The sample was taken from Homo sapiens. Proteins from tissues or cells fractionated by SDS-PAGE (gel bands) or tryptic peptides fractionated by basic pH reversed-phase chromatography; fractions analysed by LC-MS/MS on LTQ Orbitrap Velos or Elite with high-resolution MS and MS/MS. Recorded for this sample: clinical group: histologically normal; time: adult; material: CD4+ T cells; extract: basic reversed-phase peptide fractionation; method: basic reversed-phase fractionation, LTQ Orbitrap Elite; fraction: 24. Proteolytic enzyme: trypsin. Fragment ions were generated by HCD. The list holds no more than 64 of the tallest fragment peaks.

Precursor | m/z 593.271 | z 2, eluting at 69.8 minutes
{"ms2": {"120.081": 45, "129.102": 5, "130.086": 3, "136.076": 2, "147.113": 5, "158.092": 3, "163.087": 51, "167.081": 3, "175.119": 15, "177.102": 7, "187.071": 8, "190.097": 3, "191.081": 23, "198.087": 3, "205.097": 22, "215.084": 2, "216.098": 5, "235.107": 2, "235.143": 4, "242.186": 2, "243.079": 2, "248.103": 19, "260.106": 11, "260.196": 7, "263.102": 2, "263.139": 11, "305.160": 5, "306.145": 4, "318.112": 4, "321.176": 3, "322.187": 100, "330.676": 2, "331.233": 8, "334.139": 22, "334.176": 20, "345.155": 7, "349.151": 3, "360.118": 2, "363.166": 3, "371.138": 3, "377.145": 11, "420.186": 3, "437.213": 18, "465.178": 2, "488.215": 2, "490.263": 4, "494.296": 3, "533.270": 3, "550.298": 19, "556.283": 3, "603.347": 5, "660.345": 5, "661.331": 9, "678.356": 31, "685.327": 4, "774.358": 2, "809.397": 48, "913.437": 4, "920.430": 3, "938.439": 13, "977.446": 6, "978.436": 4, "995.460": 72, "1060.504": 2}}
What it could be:
1. [+43.0058]-FGEMQLDFR | near certain
Calculated monoisotopic mass: 1184.5284 Da; Matched intensity: 74%; Cleavages seen: 8 of 8; Measured neutral mass: 1184.527 Da; Stretches of unproven order: none
Annotated peaks: 175.119 y1, 322.187 y2, 437.213 y3, 550.298 y4, 678.356 y5, 809.397 y6, 938.439 y7, 995.460 y8, 191.081 b1, 248.103 b2, 377.145 b3, 158.092 y1-NH3, 305.160 y2-NH3, 420.186 y3-NH3, 533.270 y4-NH3, 660.345 y5-H2O, 661.331 y5-NH3, 330.676 y5-H2O 2+, 920.430 y7-H2O, 977.446 y8-H2O, 978.436 y8-NH3, 163.087 a1, 349.151 a3, 187.071 GE internal, 235.107 DF-CO internal, 260.106 MQ internal, 263.102 DF internal, 318.112 GEM internal, 488.215 MQLD internal, 120.081 immonium F